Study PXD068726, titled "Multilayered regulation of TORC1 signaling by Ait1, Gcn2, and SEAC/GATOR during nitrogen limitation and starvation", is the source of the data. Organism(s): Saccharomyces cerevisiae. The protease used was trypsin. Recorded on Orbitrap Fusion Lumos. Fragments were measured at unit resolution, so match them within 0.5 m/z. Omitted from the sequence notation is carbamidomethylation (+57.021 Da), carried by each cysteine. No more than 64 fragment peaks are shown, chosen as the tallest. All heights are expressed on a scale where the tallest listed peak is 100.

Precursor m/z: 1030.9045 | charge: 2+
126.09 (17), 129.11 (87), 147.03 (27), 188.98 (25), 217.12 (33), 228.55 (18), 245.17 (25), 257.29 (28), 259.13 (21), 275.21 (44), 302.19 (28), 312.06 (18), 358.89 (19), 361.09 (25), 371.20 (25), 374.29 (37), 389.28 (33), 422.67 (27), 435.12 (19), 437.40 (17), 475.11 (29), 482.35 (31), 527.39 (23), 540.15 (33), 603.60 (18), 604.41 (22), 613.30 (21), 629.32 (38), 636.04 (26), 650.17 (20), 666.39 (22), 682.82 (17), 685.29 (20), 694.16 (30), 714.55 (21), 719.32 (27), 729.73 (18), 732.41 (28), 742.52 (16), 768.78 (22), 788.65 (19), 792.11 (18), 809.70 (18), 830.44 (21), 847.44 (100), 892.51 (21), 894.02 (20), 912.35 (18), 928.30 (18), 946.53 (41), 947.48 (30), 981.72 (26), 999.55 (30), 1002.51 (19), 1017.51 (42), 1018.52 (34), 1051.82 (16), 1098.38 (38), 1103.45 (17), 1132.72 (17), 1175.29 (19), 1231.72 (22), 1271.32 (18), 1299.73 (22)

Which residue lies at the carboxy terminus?
K (lysine).

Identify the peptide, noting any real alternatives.
SEGDEES(ph)DDAVDENDVKK (0.90); S(ph)EGDEESDDAVDENDVKK (0.10)
The doubt is over which residue is modified.

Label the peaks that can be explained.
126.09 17 ?
129.11 87 y1-H2O+
147.03 27 y1+
188.98 25 ?
217.12 33 b2+
228.55 18 ?
245.17 25 ?
257.29 28 y2-H2O+
259.13 21 ?
275.21 44 y2+
302.19 28 ?
312.06 18 ?
358.89 19 ?
361.09 25 a4+
371.20 25 b4-H2O+
374.29 37 y3+
389.28 33 b4+
422.67 27 ?
435.12 19 ?
437.40 17 ?
475.11 29 ?
482.35 31 ?
527.39 23 ?
540.15 33 ?
603.60 18 ?
604.41 22 ?
613.30 21 ?
629.32 38 b6-H2O+
636.04 26 ?
650.17 20 ?
666.39 22 ?
682.82 17 ?
685.29 20 ?
694.16 30 ?
714.55 21 ?
719.32 27 ?
729.73 18 ?
732.41 28 y6+
742.52 16 ?
768.78 22 ?
788.65 19 ?
792.11 18 ?
809.70 18 ?
830.44 21 y7-NH3+
847.44 100 y7+
892.51 21 ?
894.02 20 ?
912.35 18 ?
928.30 18 ?
946.53 41 y8+
947.48 30 y8+ M+1
981.72 26 ?
999.55 30 ?
1002.51 19 ?
1017.51 42 y9+
1018.52 34 y9+ M+1
1051.82 16 ?
1098.38 38 ?
1103.45 17 ?
1132.72 17 ?
1175.29 19 ?
1231.72 22 ?
1271.32 18 ?
1299.73 22 ?

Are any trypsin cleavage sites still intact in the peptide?
The count is 1, after K17.

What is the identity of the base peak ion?
The peak at m/z 847.44 is the ion y7+, which here means the last 7 residues (DENDVKK), charge 1+.

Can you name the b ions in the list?
b2 and b4.

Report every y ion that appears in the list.
y1, y2, y3, y6, y7, y8 and y9.